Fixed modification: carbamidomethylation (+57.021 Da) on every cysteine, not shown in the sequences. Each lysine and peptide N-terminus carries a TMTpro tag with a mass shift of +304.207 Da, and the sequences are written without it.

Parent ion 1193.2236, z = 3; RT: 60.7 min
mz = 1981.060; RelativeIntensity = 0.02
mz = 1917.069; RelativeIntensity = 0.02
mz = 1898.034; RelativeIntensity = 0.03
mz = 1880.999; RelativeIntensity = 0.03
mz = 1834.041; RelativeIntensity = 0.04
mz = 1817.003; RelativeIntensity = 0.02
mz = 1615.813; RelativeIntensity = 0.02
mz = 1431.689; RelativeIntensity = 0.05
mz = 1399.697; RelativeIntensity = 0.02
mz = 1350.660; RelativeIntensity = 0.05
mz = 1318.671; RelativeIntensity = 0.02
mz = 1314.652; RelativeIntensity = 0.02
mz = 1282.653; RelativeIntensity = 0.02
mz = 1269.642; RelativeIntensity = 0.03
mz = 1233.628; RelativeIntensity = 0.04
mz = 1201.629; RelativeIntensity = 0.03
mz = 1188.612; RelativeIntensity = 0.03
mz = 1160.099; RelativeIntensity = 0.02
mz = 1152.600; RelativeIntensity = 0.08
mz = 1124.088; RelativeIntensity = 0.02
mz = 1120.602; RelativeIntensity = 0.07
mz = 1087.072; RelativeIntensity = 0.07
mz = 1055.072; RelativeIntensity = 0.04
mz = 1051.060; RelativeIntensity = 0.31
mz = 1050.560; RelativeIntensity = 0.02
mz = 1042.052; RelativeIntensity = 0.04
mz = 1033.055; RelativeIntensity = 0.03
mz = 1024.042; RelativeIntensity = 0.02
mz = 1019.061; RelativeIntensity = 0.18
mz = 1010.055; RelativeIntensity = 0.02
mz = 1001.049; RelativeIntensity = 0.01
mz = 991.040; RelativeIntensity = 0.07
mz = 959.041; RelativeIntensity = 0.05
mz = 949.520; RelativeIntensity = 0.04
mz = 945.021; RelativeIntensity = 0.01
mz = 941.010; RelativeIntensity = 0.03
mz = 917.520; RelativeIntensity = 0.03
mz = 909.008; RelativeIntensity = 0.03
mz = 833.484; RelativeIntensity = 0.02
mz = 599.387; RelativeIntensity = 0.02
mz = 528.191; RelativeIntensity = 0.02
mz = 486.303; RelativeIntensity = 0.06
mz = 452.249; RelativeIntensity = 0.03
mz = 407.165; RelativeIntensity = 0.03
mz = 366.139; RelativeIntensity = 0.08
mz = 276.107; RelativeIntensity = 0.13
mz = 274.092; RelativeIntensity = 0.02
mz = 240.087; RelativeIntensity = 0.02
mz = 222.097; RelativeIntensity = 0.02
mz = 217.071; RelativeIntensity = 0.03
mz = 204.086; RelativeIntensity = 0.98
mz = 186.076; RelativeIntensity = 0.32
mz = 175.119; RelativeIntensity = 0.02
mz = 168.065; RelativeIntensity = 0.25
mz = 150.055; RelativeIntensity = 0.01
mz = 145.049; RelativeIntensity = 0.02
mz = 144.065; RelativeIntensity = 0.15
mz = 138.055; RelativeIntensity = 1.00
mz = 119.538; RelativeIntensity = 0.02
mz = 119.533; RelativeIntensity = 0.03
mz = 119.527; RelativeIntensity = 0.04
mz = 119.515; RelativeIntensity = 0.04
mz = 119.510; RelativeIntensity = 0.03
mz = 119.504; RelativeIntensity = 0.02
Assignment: M[Oxidation]IENGSLSFLPTLR, glycosylated (about 1679 Da of glycan, composition uncertain), taking the precursor as the M+1 isotope peak [probable, 90%]
Peak labels: 175.119 [y1 +R], 486.303 [y4 +PTL], 599.387 [y5 +L], 833.484 [y7 +SF], 452.249 [b1 +M[Oxidation]], 138.055 [HexNAc fragment], 144.065 [HexNAc fragment], 168.065 [HexNAc-2H2O], 186.076 [HexNAc-H2O], 204.086 [HexNAc], 274.092 [NeuAc-H2O], 366.139 [HexHexNAc], 528.191 [Hex2HexNAc], 949.520 [Y0^2], 1051.060 [Y1^2], 1124.088 [Y1+Fuc^2], 1233.628 [Y3^2], 1314.652 [Y4^2], 1898.034 [Y0]

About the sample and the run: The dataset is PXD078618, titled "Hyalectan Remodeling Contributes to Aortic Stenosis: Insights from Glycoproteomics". The specimen is from Homo sapiens. Sample details: material: aortic valve leaflet; extract: guanidine HCl extract, glycopeptide enriched (HILIC-Z); multiplexed groups: control valve, noncalcified and calcified regions of diseased valve, pooled reference. For digestion, trypsin was used. Instrument: Orbitrap Ascend, HCD.